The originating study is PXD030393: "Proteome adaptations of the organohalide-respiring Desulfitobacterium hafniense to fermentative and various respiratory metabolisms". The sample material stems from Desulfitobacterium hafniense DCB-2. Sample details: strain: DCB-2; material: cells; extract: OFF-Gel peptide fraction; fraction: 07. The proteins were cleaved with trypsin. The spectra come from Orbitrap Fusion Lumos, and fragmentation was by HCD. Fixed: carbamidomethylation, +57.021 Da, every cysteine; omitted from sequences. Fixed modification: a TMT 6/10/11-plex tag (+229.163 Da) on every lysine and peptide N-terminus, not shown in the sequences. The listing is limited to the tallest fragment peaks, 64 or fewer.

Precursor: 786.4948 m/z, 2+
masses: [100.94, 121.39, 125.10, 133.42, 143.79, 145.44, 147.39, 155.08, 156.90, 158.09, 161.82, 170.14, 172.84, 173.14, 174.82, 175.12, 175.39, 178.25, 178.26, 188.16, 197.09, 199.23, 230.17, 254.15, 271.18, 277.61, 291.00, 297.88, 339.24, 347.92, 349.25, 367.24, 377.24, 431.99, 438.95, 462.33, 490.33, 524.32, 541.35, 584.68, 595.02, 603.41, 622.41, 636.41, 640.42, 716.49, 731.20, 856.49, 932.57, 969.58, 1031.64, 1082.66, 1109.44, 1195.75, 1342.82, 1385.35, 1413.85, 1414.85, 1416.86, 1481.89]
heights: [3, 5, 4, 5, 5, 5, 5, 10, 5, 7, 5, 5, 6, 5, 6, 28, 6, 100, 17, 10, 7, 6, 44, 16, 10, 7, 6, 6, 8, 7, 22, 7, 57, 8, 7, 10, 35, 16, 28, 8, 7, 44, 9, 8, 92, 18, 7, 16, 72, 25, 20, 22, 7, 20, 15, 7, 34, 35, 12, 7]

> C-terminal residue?
That is arginine (R).

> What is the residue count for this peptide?
Its length is 12 residues.

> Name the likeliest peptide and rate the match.
  FLLLTDVPGVLR, probability 99%

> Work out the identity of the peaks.
- 155.08: int PG
- 158.09: y1-NH3
- 175.12: y1
- 230.17: cleaved tag
- 254.15: int VPG
- 271.18: y2-NH3
- 349.25: a1
- 367.24: int PGVL
- 377.24: b1
- 462.33: a2
- 490.33: b2
- 524.32: y5-NH3
- 541.35: y5
- 603.41: b3
- 640.42: y6
- 716.49: b4
- 856.49: y8
- 932.57: b6
- 969.58: y9
- 1031.64: b7
- 1082.66: y10
- 1195.75: y11